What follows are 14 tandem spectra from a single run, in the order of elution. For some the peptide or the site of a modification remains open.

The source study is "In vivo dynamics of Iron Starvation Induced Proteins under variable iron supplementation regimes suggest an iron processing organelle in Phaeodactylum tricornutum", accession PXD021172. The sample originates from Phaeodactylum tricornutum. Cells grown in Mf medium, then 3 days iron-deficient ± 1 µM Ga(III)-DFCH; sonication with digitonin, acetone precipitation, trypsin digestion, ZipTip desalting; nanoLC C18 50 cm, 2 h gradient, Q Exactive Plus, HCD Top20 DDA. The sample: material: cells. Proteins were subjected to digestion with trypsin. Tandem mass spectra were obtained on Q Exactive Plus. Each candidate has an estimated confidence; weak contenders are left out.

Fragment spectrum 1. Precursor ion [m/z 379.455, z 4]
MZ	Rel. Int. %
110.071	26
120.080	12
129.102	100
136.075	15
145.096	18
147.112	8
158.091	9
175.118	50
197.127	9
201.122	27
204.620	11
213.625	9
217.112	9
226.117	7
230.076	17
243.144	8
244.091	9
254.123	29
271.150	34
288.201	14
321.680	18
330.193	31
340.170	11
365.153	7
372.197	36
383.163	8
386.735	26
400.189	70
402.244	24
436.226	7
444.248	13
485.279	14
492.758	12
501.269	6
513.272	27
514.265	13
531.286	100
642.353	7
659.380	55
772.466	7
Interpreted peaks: 175.118 [y1 +R]; 288.201 [y2 +I]; 402.244 [y3 +N]; 531.286 [y4 +E]; 659.380 [y5 +K]; 330.193 [y5++]; 772.466 [y6 +L]; 386.735 [y6++]; 444.248 [y7++ +D]; 271.150 [b2 +NR]; 400.189 [b3 +E]; 513.272 [b4 +I]; 492.758 [b8++]; 158.091 [y1-NH3]; 642.353 [y5-NH3]; 321.680 [y5-NH3++]; 254.123 [b2-NH3]; 383.163 [b3-NH3]; 372.197 [a3]; 485.279 [a4]; 244.091 [internal-EN]
Best candidate: NREIN(deam)DLKENIR (moderate, 80%); else NREINDLKENIR as its M+1 isotope (very weak, 5%)
Protein match: Uncharacterized protein (PTTT1_LOCUS32557, A0A8J9SCN6)

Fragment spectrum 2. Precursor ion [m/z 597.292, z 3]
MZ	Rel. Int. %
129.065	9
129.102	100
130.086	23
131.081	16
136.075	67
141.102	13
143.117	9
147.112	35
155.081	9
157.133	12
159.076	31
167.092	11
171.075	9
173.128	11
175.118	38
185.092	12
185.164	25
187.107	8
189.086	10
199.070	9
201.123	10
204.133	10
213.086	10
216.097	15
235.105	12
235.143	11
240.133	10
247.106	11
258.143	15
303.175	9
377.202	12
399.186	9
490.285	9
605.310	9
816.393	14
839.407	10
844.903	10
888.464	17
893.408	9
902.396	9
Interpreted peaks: 147.112 [y1 +K]; 377.202 [y3 +TE]; 490.285 [y4 +L]; 605.310 [y5 +D]; 888.464 [y8 +PSV]; 816.393 [y14++]; 844.903 [y15++ +G]; 159.076 [b2 +TG]; 216.097 [b3 +G]; 902.396 [b8]; 129.102 [y1-H2O]; 130.086 [y1-NH3]; 258.143 [y2-H2O]; 131.081 [a2]; 399.186 [internal-PSVD]
Best candidate: TGGED(cam)RTQPSVDLTEK (very weak, 35%); else TGGE(cam)DRTQPSVDLTEK (very weak, 35%); else (cam)-TGGEDRTQPSVDLTEK (very weak, 5%)

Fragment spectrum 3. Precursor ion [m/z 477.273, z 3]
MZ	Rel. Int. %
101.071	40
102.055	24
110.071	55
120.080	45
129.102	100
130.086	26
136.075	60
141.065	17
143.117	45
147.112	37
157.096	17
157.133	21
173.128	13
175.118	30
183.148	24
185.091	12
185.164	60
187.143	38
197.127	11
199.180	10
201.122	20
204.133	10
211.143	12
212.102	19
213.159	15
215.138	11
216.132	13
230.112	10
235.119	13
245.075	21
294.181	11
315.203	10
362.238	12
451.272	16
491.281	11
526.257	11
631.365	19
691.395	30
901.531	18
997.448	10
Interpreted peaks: 147.112 [y1 +K]; 362.238 [y3 +SK]; 491.281 [y4 +E]; 691.395 [y6 +TV]; 901.531 [y8 +PI]; 451.272 [y8++]; 213.159 [b2 +LV]; 129.102 [y1-H2O]; 130.086 [y1-NH3]; 185.164 [a2]; 102.055 [immonium E]
Best candidate: LVEDAPITVESKK as its M+1 isotope (very strong, 99%)
Modifications: none
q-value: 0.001
Protein match: Arsenite methyltransferase (PHATRDRAFT_39627, B7G968)

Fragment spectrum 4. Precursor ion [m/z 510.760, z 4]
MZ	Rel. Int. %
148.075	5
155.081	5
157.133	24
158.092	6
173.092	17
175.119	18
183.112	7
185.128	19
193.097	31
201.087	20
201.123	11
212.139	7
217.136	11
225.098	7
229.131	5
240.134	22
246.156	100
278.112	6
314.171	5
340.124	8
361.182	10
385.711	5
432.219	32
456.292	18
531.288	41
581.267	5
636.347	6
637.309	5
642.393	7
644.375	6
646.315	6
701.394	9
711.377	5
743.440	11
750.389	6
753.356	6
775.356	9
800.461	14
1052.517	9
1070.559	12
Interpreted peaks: -
Best candidate: no confident match

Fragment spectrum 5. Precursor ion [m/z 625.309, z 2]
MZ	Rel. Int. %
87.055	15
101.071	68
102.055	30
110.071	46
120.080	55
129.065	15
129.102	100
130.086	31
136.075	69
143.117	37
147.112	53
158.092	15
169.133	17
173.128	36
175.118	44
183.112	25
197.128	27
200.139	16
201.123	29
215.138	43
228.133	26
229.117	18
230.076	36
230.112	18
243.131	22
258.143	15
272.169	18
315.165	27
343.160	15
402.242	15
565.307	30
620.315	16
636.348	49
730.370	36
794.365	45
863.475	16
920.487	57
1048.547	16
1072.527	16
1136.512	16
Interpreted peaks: 147.112 [y1 +K]; 794.365 [y8]; 1136.512 [y12]; 229.117 [b2 +LN(deam)]; 343.160 [b4 +GG]; 129.102 [y1-H2O]; 130.086 [y1-NH3]; 730.370 [y8-CH4SO]; 1072.527 [y12-CH4SO]; 201.123 [a2]; 258.143 [a3]; 315.165 [a4]
Best candidate: LN(deam)GGLGTGM(ox)GLDK (strong, 85%)
Modifications: deamidation on N2 and oxidation on M9
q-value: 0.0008
Protein match: UTP--glucose-1-phosphate uridylyltransferase (PTTT1_LOCUS33050, A0A8J9X472)

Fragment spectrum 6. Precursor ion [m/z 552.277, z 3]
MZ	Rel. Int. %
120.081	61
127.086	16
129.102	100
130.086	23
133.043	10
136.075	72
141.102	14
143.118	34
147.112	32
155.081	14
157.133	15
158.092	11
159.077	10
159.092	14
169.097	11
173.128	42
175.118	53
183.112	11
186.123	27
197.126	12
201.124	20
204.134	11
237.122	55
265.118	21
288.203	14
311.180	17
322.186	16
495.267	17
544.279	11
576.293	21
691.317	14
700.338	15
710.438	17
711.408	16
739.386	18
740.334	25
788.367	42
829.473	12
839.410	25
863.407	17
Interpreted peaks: 175.118 [y1 +R]; 576.293 [y5]; 691.317 [y6 +D]; 788.367 [y7 +P]; 155.081 [b1 +(cam)-P]; 311.180 [b2 +R]; 495.267 [b4 +PS]; 739.386 [b6 +PF]; 158.092 [y1-NH3]; 127.086 [a1]; 120.081 [immonium F]; 133.043 [immonium C(cam)]
Best candidate: (cam)-PRPSPFQPDC(cam)LAGR (moderate, 80%)

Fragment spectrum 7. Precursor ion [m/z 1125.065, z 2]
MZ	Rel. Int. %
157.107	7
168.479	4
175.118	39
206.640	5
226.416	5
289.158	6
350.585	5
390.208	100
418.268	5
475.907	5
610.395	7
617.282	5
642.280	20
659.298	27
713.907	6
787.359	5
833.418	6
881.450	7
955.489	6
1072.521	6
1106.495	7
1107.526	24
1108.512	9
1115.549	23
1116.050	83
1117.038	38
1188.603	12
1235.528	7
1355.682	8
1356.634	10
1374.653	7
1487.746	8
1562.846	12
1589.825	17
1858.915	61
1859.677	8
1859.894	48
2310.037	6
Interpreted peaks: 175.118 [y1 +R]; 390.208 [y3 +SQ]; 659.298 [y6 +PGD]; 787.359 [y7 +Q]; 1235.528 [y11]; 610.395 [b5]; 1589.825 [b13]; 1858.915 [b16 +PGD]; 157.107 [y1-H2O]; 642.280 [y6-NH3]; 1115.549 [precursor-H2O++]; 1116.050 [precursor-NH3++]
Best candidate: RINIIFQQGNNYQPGDSQR as its M+1 isotope (strong, 90%)
Modifications: none
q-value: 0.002
Protein match: Chlorophyll a-b binding protein, chloroplastic (PTTT1_LOCUS50880, A0A8J9TFJ8)

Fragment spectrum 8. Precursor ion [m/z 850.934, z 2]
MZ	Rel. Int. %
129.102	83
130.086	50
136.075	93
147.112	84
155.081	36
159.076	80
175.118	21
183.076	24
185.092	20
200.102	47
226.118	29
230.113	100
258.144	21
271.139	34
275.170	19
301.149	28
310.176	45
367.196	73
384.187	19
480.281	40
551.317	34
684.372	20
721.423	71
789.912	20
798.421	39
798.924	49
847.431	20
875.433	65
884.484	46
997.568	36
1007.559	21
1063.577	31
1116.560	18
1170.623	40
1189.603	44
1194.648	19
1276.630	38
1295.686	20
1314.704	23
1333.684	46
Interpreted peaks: -
Best candidate: no reliable match

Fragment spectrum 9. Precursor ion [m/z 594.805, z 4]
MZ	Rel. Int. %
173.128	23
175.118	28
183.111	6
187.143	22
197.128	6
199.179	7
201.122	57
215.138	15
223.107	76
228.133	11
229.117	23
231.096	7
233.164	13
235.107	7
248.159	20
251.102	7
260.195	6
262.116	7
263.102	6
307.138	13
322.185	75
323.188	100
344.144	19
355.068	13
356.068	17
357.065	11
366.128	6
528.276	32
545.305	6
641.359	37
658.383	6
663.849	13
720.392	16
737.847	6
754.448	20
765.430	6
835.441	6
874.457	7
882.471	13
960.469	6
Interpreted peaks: 248.159 [y2 +TK]; 663.849 [y11++]; 720.392 [y12++ +I]; 835.441 [y14++ +TE]; 251.102 [b2 +SY]; 366.128 [b3 +D]; 223.107 [a2]
Best candidate: SYDLDITEIFDGNKKFIETK (strong, 90%)
Modifications: none

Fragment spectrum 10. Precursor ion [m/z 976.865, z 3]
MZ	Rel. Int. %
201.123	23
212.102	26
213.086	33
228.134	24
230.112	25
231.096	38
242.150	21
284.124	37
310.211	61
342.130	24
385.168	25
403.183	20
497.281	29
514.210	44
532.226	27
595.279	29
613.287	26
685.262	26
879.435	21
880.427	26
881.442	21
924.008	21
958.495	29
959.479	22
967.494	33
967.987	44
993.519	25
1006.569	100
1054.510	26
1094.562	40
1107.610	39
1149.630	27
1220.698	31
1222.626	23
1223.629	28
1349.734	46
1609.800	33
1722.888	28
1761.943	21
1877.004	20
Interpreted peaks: 497.281 [y4]; 1006.569 [y9]; 1107.610 [y10 +T]; 1220.698 [y11 +L]; 1349.734 [y12 +E]; 1761.943 [y16]; 1149.630 [y21++]; 403.183 [b4]; 532.226 [b5 +E]; 284.124 [b3-H2O]; 385.168 [b4-H2O]; 514.210 [b5-H2O]; 613.287 [b6-H2O]; 310.211 [internal-PVI]
Best candidate: ATETEVPVIINGQNIELTPALVEHVNK (strong, 90%)
Modifications: none
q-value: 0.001
Protein match: Uncharacterized protein (PTTT1_LOCUS32967, A0A8J9T7B6)

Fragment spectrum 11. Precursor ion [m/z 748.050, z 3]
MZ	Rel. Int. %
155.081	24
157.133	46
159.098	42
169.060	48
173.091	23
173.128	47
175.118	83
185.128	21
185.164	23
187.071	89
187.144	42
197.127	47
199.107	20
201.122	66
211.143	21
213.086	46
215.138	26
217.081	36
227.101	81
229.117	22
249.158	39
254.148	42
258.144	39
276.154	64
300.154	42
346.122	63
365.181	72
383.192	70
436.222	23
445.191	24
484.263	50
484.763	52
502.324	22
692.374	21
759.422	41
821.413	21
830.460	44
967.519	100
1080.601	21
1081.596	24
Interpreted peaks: 276.154 [y2 +EK]; 502.324 [y4 +LI]; 759.422 [y7 +AAD]; 830.460 [y8 +A]; 967.519 [y9 +H]; 484.263 [y9++]; 1080.601 [y10 +I]; 187.071 [b2 +EG]; 300.154 [b3 +L]; 258.144 [y2-H2O]; 169.060 [b2-H2O]; 383.192 [b4-H2O]; 484.763 [y9++ iso1]; 1081.596 [y10 iso1]
Best candidate: EGLTAM(ox)QTEAIIHAAADLIEK as its M+1 isotope (moderate, 70%); else EGLTAM(ox)Q(deam)TEAIIHAAADLIEK (very weak, 20%)
Protein match: pyruvate, phosphate dikinase (PTTT1_LOCUS15500, A0A8J9X186)

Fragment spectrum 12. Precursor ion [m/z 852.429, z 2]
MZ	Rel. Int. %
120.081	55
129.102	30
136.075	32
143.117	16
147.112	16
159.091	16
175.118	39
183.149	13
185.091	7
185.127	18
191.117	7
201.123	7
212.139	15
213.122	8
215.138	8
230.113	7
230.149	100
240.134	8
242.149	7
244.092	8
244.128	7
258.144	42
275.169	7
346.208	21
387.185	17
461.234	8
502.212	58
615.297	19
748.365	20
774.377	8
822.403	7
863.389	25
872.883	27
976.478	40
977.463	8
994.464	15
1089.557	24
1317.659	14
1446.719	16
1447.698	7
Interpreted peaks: 147.112 [y1 +K]; 275.169 [y3 +GA]; 346.208 [y4 +A]; 461.234 [y5 +D]; 748.365 [y7 +TW]; 863.389 [y8 +D]; 976.478 [y9 +L]; 1089.557 [y10 +L]; 1317.659 [y12 +DI]; 1446.719 [y13 +E]; 258.144 [b2 +(cam)-SL]; 387.185 [b3 +E]; 502.212 [b4 +D]; 615.297 [b5 +I]; 129.102 [y1-H2O]; 201.123 [y2-NH3]; 240.134 [b2-H2O]; 230.149 [a2]; 244.092 [internal-DAG]; 159.091 [immonium W]
Best candidate: (cam)-SLEDILLDTWDAGAK (moderate, 70%)

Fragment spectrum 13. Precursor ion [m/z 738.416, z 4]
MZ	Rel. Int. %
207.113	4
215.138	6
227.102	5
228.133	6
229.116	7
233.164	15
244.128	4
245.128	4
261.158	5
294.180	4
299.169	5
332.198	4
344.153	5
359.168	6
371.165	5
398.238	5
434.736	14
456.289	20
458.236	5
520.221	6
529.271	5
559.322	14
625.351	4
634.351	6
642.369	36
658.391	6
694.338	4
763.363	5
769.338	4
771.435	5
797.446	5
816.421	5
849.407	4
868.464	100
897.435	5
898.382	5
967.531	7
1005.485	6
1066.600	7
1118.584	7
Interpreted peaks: 456.289 [y4]; 642.369 [y5 +W]; 868.464 [y7 +PE]; 434.736 [y7++]; 967.531 [y8 +V]; 1066.600 [y9 +V]; 261.158 [b2 +FI]; 332.198 [b3 +A]; 559.322 [b5 +QV]; 658.391 [b6 +V]; 797.446 [y14-NH3++]; 233.164 [a2]; 215.138 [internal-LT]; 227.102 [internal-PE]; 228.133 [internal-QV]; 245.128 [internal-PF]; 299.169 [internal-AQV]; 344.153 [internal-TGAN]; 359.168 [internal-PFN]; 371.165 [internal-GANQ]; 398.238 [internal-AQVV]; 458.236 [internal-PFNV]; 529.271 [internal-PFNVA]
Best candidate: FIAQVVLTGANQPFNVALVVPEWPAIR as its M+1 isotope (strong, 90%)
Modifications: none
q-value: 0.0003
Protein match: Long-chain acyl-CoA synthetase 3 (U5TRJ3)

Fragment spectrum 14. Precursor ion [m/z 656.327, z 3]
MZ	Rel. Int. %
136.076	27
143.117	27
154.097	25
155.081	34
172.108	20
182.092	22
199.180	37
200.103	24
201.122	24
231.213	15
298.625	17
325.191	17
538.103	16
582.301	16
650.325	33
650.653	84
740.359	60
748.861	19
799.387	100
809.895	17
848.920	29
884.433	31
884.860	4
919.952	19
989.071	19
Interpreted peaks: 748.861 [y13++]; 848.920 [y15++ +LS]; 884.433 [y16++ +A]; 200.103 [b2 +AQ]; 740.359 [y13-NH3++]; 182.092 [b2-H2O]; 172.108 [a2]; 650.325 [precursor-H2O+++]; 650.653 [precursor-NH3+++]; 201.122 [internal-LS]; 136.076 [immonium Y]
Best candidate: AQALSD(cam)MYGSAKQGQNLK (very weak, 15%); else AQALSDM(cam)YGSAKQGQNLK (very weak, 10%); else AQALSDMYGSAK(cam)QGQNLK (very weak, 5%)